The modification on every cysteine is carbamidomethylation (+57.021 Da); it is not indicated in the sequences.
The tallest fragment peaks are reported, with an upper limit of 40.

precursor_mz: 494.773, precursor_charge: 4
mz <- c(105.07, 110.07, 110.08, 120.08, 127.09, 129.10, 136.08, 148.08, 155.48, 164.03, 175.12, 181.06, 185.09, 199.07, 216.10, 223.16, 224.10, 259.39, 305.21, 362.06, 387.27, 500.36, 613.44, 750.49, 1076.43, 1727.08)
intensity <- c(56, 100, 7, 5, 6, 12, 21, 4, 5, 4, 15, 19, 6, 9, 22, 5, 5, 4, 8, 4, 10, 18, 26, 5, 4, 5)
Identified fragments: [(175.12, "y1+ +R"), (387.27, "y3+ +VI"), (500.36, "y4+ +I"), (613.44, "y5+ +L"), (750.49, "y6+ +H"), (216.10, "b2+ +SQ"), (199.07, "b2-NH3+"), (185.09, "SP internal"), (110.07, "imm(H)"), (136.08, "imm(Y)")]
Call: SQSPGPHSLAYTHLIVIR, probability 90%
Modified residues: none
Formula: C89H142N26O25
Calculated mass: 1975.0639 Da
Explained intensity: 60%
Protein match: Histidine phosphatase family protein (pgam2, Q0KEC8)
Residues: 2-19
Observed mass: 1975.063 Da

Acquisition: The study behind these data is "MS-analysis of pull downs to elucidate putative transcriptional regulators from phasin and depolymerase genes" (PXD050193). Source species: Cupriavidus necator H16. Digested with trypsin. Instrument used: Q Exactive HF. Note that fragments of known charge are reported as if singly charged.